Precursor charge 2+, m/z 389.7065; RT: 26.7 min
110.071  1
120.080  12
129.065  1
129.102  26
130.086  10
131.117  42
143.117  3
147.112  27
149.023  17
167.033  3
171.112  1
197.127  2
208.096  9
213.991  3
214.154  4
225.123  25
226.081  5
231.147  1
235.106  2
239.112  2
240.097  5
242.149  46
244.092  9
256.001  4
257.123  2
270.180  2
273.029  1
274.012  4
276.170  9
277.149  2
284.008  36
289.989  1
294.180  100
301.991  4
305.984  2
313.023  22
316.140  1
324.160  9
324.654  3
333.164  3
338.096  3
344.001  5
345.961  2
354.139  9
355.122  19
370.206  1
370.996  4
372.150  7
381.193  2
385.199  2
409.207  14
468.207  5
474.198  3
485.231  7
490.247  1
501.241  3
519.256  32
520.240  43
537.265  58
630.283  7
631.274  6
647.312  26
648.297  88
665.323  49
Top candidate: LQQDFK
Confidence in the match: secure
Elemental formula: C35H55N9O11
Precursor error: -4.7 ppm
Intensity explained: 72%
Bond coverage: 5 of 5
Source protein: Tetraspanin-11 (TSPAN11, A1L157)
Residues the ladder does not order: none
Peak annotations:
  120.08 imm. F
  129.10 y1-H2O
  130.09 y1-NH3
  147.11 y1
  214.15 a2
  225.12 b2-NH3
  242.15 b2
  244.09 QD internal
  257.12 QQ internal
  276.17 y2-H2O
  294.18 y2
  324.16 y5-H2O++
  324.65 y5-NH3++
  333.16 y5++
  370.21 b3
  372.15 QQD internal
  381.19 parent-NH3++
  409.21 y3
  468.21 b4-NH3
  485.23 b4
  519.26 y4-H2O
  520.24 y4-NH3
  537.27 y4
  647.31 y5-H2O
  648.30 y5-NH3
  665.32 y5

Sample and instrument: Sampled organism(s): Homo sapiens. Proteins were proteolysed with trypsin. Peptide fragmentation: HCD.